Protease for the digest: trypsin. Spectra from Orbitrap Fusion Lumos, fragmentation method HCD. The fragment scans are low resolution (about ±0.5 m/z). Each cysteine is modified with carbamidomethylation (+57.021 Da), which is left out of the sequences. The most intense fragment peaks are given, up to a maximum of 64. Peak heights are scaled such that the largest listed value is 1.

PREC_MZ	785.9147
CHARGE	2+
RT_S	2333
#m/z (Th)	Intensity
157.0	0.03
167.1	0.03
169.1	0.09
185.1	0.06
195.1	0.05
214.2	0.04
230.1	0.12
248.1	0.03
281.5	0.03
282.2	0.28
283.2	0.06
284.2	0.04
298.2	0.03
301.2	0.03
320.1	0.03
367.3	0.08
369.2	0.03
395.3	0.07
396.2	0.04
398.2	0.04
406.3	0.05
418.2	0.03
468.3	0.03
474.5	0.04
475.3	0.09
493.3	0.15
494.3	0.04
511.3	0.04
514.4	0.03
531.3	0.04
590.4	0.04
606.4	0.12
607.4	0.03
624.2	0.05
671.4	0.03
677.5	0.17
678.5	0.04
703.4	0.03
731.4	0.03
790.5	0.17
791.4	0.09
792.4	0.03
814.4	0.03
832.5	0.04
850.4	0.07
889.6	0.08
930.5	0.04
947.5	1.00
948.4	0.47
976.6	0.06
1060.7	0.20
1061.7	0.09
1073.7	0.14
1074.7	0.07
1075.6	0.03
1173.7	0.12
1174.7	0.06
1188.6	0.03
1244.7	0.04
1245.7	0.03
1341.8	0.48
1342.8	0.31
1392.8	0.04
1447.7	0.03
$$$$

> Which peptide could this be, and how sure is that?
TQPALLPFIDNEGR (prob. 99%)

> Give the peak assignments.
y2-H2O: 214.2
b2: 230.1
b4: 398.2
y8++: 474.5
y4: 475.3
b5-H2O: 493.3
b5: 511.3
y5: 590.4
b6-H2O: 606.4
y12++: 671.4
y6: 703.4
y7-H2O: 832.5
y8-NH3: 930.5
y8: 947.5
y8 isotope: 948.4
y9: 1060.7
y9 isotope: 1061.7
y10: 1173.7
y10 isotope: 1174.7
y11: 1244.7
y11 isotope: 1245.7
y12: 1341.8
y12 isotope: 1342.8

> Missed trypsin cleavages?
No.